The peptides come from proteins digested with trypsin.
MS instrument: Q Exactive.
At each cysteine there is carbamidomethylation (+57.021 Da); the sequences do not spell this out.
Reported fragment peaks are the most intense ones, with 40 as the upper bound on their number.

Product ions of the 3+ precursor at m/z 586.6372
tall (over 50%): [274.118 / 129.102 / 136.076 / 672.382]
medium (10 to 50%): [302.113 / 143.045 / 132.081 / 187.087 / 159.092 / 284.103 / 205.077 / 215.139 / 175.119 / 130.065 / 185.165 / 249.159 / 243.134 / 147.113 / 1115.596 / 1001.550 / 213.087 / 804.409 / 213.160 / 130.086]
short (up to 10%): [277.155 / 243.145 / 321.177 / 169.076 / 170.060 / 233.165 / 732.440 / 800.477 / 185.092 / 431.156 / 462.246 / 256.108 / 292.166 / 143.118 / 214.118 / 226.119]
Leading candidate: DWELVNSNKPIWTR (very strong, 99%)
Mods: none
Chemical formula: C80H120N22O23
Calculated monoisotopic mass: 1756.8897 Da
Mass error: +0.1 ppm
Intensity explained: 39%
Bonds covered: 8 of 13
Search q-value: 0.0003
Observed mass: 1756.890 Da
Fragment matches: 175.119 -> y1; 462.246 -> y3; 672.382 -> y5; 800.477 -> y6; 1001.550 -> y8; 1115.596 -> y9; 302.113 -> b2; 431.156 -> b3; 284.103 -> b2-H2O; 274.118 -> a2; 159.092 -> imm. W